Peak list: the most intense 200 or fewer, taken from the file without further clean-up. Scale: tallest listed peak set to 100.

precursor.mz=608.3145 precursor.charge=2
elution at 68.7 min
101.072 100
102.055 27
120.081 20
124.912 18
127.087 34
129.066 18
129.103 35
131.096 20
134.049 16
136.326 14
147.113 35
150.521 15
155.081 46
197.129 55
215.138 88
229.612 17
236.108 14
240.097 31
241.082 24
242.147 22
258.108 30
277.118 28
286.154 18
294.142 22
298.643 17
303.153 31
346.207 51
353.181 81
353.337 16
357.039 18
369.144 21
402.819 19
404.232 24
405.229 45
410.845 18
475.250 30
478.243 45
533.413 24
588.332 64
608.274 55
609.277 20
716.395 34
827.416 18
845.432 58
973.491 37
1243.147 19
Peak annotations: 101.072 imm. Q, 215.138 a2, 353.181 b3-H2O, 588.332 y5, 845.432 y7, 346.207 y3, 478.243 y8-H2O^2, 973.491 y8, 129.103 y1-H2O, 147.113 y1, 716.395 y6, 240.097 internal QE-H2O, 475.250 y4, 258.108 internal QE, 102.055 a1, 242.147 internal LQ, 286.154 y5-NH3^2, 827.416 y7-H2O
Call: ELQEQLEAQK
Confidence: secure
Next best: none
Calculated mass: 1214.6143 Da; Error: +0.1 ppm; Bond coverage: 7 of 9; Protein: TPX2 C-terminal domain-containing protein (LOC112275491, A0A2K1IIJ8); Protein's organism: Physcomitrium patens; Precursor neutral mass: 1214.614 Da

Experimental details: Organism of origin: Physcomitrium patens. Recorded for this sample: material: protonema; treatment: high light; time: 1 h; mixed genotypes: wild type background (plastid roGFP2 sensor line) and gr1 knockout. Digest: trypsin. The fragmentation method was HCD, and the measurements were made on Q Exactive.